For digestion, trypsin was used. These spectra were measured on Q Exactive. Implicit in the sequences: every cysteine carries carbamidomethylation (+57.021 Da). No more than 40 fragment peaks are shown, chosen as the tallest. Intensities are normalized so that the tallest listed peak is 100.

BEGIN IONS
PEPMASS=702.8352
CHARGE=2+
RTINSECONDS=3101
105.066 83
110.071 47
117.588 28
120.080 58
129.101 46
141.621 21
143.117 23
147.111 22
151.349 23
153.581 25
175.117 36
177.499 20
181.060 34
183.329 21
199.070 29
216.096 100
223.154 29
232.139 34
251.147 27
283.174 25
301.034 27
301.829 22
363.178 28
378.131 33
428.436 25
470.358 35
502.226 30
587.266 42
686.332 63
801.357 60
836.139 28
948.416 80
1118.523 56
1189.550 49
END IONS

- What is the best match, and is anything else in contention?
  * SQAGLFDVSHMGR (high, 99%)

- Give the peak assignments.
  110.071: immonium H
120.080: immonium F
175.117: y1
199.070: b2-NH3
216.096: b2
232.139: y2
363.178: y3
587.266: y5
686.332: y6
801.357: y7
948.416: y8
1118.523: y10
1189.550: y11

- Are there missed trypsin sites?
  Count: 0.

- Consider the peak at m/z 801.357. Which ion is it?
  m/z 801.357: y7, the last 7 residues (DVSHMGR), charge 1+.